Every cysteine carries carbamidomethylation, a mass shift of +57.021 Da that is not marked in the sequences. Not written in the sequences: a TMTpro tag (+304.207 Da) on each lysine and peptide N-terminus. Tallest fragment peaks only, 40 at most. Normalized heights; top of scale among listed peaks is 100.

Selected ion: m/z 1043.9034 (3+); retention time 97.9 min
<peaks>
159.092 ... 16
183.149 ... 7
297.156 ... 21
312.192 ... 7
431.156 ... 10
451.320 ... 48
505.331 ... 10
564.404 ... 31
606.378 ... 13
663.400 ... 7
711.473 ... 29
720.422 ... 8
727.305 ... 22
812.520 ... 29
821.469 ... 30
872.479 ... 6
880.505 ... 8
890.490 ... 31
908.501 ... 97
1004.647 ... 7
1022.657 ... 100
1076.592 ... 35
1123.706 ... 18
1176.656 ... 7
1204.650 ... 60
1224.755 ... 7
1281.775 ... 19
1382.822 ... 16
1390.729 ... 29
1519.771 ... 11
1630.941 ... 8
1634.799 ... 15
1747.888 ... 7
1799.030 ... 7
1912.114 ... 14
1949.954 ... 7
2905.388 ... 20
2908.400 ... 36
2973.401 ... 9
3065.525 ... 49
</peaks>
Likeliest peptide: SITGGTSPAQWEDITGTTPLTFIK
Confidence in the match: very high
Modifications: only the fixed ones | Theoretical neutral mass: 3128.6891 Da | Error: -0.2 ppm | Cleavages seen: 20 of 23 | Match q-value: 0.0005 | Taxon: Rattus norvegicus | Cleavage: one end was not made by the enzyme
Peak assignments:
y1 451.320
y2 564.404
y3 711.473
y4 812.520
y6 1022.657
y7 1123.706
y8 1224.755
y9 1281.775
y10 1382.822
b2 505.331
b3 606.378
b4 663.400
b5 720.422
b6 821.469
b7 908.501
b9 1076.592
b10 1204.650
b11 1390.729
b12 1519.771
b13 1634.799
b14 1747.888
y6-H2O 1004.647
b7-H2O 890.490
a7 880.505
a10 1176.656
int PAQ 297.156
int TPL 312.192
int WED 431.156
int PAQWED 727.305
immonium W 159.092

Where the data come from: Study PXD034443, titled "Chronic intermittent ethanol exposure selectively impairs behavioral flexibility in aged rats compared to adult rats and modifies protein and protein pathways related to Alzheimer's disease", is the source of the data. Material from Rattus norvegicus was analysed. The proteins underwent trypsin digestion. Tandem mass spectra were obtained on Q Exactive HF.